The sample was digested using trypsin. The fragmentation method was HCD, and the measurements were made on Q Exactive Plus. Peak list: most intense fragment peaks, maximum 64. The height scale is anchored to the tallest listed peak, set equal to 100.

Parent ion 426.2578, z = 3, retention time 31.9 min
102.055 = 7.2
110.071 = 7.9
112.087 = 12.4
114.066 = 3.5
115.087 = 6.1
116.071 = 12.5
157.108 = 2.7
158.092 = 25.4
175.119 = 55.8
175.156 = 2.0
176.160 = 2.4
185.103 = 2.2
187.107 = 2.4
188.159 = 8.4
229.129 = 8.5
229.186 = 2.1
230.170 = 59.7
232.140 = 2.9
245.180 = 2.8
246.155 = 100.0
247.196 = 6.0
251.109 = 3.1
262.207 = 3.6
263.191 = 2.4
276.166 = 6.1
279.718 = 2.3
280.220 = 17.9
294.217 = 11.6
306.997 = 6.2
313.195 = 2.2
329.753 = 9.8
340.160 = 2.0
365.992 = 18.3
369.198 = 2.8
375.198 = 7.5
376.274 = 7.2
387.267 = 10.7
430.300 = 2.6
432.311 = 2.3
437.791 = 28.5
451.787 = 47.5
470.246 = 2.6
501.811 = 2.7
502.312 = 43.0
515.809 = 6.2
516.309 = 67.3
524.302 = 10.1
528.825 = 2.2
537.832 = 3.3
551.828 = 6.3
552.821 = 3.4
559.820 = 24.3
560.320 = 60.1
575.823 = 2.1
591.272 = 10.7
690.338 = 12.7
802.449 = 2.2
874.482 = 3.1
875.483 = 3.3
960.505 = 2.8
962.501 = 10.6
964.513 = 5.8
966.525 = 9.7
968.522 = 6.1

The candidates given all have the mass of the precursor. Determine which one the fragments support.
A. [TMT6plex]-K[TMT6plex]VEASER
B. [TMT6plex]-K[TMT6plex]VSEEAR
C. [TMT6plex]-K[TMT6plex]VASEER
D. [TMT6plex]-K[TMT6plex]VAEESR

Choice B ([TMT6plex]-K[TMT6plex]VSEEAR). Matched b and y ions stand at 5 for A, 10 for B, 5 for C and 5 for D.

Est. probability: 0.99
Explained peaks:
102.055: Imm-E
112.087: Imm-R-NH3
157.108: y1-H2O
158.092: y1-NH3
175.119: y1
187.107: internal-VS
229.129: y2-NH3
230.170: cleaved tag
246.155: y2
294.217: b1++
375.198: y3
387.267: b3++
451.787: b4++
516.309: b5++
551.828: b6++
591.272: y5
690.338: y6